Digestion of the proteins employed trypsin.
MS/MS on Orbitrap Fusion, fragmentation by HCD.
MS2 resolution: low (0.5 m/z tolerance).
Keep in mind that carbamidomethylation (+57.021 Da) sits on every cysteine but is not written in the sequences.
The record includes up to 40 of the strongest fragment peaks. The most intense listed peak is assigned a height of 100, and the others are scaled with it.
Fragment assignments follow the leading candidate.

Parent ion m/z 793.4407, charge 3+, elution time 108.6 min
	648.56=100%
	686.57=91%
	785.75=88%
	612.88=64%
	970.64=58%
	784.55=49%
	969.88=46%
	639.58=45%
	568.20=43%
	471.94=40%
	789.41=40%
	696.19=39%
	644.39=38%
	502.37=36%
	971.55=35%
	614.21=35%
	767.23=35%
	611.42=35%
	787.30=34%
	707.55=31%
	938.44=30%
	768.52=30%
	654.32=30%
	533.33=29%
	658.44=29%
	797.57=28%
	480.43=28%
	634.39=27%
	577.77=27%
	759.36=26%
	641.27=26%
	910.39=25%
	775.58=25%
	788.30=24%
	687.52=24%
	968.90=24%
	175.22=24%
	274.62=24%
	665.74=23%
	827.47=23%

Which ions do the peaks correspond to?
175.22 y1, 502.37 y4, 686.57 y6, 785.75 y7, 970.64 y9, 969.88 y20^2+, 612.88 b13^2+, 648.56 b14^2+, 768.52 y7-NH3, 639.58 b14-H2O^2+, 577.77 b12^2+ or y11^2+, 797.57 b8 or b17^2+, 687.52 y6 13C, 971.55 y9 13C

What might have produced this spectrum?
KVDPQSAAAGLDAALGQVLADLVR
Chance of being right: 99%